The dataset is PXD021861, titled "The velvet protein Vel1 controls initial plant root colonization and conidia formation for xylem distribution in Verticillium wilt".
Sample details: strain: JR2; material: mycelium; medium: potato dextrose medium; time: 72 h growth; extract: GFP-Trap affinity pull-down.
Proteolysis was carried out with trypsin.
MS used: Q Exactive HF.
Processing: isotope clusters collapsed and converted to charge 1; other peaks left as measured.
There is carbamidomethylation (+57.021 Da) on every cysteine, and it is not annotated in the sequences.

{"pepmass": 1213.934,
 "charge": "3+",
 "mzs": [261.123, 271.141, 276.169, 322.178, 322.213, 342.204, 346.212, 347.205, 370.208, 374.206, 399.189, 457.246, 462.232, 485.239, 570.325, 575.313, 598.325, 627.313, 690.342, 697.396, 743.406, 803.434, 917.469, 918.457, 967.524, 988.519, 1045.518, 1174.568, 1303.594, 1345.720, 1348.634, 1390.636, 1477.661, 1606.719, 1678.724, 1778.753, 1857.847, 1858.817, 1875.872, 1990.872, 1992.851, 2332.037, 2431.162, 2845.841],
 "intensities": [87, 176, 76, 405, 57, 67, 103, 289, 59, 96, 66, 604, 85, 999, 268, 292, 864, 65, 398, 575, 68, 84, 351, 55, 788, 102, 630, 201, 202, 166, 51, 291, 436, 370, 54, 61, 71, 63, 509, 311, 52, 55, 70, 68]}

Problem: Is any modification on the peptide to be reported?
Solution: Yes - cyclisation to pyroglutamate on the N-terminus.

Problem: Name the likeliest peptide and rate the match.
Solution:
  [Gln->pyro-Glu]-QLPYLVGNVVELLDLDPTAESSEEGANIDLDATR (99%)

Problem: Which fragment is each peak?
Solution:
485.239 → b4
598.325 → b5
967.524 → b9
1045.518 → y10
457.246 → a4
697.396 → b6
1875.872 → y18
1477.661 → y14
322.178 → b3
690.342 → y6
1606.719 → y15
917.469 → y8
1990.872 → y19
575.313 → y5
1390.636 → y13
347.205 → y3
570.325 → a5
1303.594 → y12
1174.568 → y11
271.141 → int. VGN
988.519 → y9
374.206 → int. LPY
261.123 → int. PY
462.232 → y4
803.434 → y7
276.169 → y2
1857.847 → y18-H2O
342.204 → int. VEL
399.189 → int. PTAE
1858.817 → y18-NH3
370.208 → int. VGNV
2332.037 → y22

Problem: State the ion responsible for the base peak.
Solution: Peak m/z 485.239 -> b4: the first 4 residues (QLPY), charge 1+.

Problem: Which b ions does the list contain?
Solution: b3, b4, b5, b6 and b9.

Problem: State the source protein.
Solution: 26S proteasome regulatory subunit 6A (BJF96_g5145, A0A2J8E0X6), residues 108 to 141.